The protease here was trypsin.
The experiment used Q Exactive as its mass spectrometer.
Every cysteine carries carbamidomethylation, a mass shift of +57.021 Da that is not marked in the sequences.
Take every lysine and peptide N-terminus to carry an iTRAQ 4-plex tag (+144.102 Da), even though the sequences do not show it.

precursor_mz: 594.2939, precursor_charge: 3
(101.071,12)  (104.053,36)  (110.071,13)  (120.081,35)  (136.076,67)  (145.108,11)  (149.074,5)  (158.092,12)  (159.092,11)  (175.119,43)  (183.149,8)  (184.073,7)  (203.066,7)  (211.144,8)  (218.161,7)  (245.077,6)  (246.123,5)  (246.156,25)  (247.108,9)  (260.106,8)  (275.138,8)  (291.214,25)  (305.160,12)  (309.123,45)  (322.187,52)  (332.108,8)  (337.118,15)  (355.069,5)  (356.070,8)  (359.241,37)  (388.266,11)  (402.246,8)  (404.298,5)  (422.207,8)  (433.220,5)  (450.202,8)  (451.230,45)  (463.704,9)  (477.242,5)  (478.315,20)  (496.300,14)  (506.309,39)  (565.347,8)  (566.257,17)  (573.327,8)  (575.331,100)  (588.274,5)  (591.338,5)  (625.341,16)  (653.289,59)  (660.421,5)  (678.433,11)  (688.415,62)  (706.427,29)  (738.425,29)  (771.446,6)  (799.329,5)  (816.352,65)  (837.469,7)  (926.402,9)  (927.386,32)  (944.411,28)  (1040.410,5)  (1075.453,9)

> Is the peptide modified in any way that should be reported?
No, none to report.

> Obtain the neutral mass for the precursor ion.
1779.860 Da, obtained as 3 × (m/z − 1.00728).

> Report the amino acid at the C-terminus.
Arginine, written R.

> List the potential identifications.
TLFSLMQYSDEFR [high]

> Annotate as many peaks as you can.
- imm Q, 101.071
- imm M, 104.053
- imm F, 120.081
- imm Y, 136.076
- tag ion, 145.108
- y1-NH3, 158.092
- y1, 175.119
- SD internal, 203.066
- a1, 218.161
- DE internal, 245.077
- b1, 246.156
- MQ internal, 260.106
- y2-NH3, 305.160
- y2, 322.187
- SDE internal, 332.108
- b2, 359.241
- y3-H2O, 433.220
- y3, 451.230
- y7-H2O 2+, 463.704
- a3, 478.315
- b3, 506.309
- y4, 566.257
- b4-H2O, 575.331
- y5, 653.289
- a5, 678.433
- b5-H2O, 688.415
- b5, 706.427
- y6-NH3, 799.329
- y6, 816.352
- b6, 837.469
- y7-H2O, 926.402
- y7-NH3, 927.386
- y7, 944.411
- y8, 1075.453

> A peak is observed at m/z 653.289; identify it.
Ion y5 is the peak at m/z 653.289: the last 5 residues (SDEFR), charge 1+.

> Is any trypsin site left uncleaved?
Missed sites: 0.